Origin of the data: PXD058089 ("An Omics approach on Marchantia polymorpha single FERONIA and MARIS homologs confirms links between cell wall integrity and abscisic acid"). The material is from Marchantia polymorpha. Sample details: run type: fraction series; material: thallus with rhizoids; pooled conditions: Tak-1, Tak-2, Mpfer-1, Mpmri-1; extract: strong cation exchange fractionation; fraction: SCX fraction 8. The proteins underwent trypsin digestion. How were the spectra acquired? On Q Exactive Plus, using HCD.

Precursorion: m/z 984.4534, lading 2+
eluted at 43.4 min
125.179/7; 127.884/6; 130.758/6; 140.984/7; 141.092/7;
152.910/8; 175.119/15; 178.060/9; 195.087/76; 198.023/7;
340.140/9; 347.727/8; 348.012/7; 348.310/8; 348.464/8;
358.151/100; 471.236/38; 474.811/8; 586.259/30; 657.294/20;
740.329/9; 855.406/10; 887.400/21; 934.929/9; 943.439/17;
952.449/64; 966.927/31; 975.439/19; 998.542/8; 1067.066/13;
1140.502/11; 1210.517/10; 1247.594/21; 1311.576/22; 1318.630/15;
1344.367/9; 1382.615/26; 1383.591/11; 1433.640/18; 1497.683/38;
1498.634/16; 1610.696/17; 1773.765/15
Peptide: GHYLN(deam)ATAGTC(cam)EEM(ox)LKR (0.85)
Mods: deamidation on N5, carbamidomethylation on C11 and oxidation on M14 | Error: +2.3 ppm | Explained intensity: 61% | Cleavages seen: 6 of 16 | Protein: Ribulose bisphosphate carboxylase large chain (rbcL, P06292) | Position in protein: 237-253 | Protein's organism: Marchantia polymorpha | Order not shown by the fragments: G1-H2, T7-K16
Annotated peaks:
- b3, 358.151
- b2, 195.087
- parent-CH4SO^2, 952.449
- b4, 471.236
- y13, 1497.683
- b5, 586.259
- y12, 1382.615
- y15^2, 887.400
- y11-CH4SO, 1247.594
- b6, 657.294
- parent-H2O^2, 975.439
- y1, 175.119
- y15-CH4SO^2, 855.406
- b7-H2O, 740.329
- b3-H2O, 340.140